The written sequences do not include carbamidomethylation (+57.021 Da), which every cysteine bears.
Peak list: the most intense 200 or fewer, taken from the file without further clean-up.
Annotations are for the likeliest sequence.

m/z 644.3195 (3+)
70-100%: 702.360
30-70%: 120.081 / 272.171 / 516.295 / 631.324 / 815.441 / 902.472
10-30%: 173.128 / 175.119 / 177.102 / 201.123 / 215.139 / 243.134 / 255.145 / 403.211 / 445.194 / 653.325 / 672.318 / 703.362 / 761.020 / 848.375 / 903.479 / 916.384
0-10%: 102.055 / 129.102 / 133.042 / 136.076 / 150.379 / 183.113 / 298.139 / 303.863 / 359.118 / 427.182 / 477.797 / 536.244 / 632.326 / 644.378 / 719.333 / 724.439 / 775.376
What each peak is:
175.12	y1 +R
272.17	y2 +P
403.21	y3 +M
516.30	y4 +L
631.32	y5 +D
702.36	y6 +A
815.44	y7 +L
902.47	y8 +S
243.13	b2 +IE
445.19	b4 +DS
672.32	b6 +IN
916.38	b8 +ED
255.15	y2-NH3
427.18	b4-H2O
215.14	a2
173.13	int(SI-CO)
183.11	int(SI-H2O)
201.12	int(SI)
359.12	int(NED)
102.06	immonium E
632.33	y5+i
703.36	y6+i
903.48	y8+i
Ranked matches:
1. IEDSINEDLSLADLMPR (confidence 0.99)
Elemental formula: C81H135N21O31S
Share of listed intensity explained: 72%
Backbone bonds with an ion: 12 of 16
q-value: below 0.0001
Measured neutral mass: 1929.937 Da

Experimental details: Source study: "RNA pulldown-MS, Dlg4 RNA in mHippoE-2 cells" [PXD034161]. The sample under study is from Mus musculus. Recorded for this sample: strain: mHippoE-2; material: hippocampal cell line lysate; extract: RNA pulldown, streptavidin-agarose, biotin elution. The sample was digested using trypsin. The instrument was Q Exactive HF.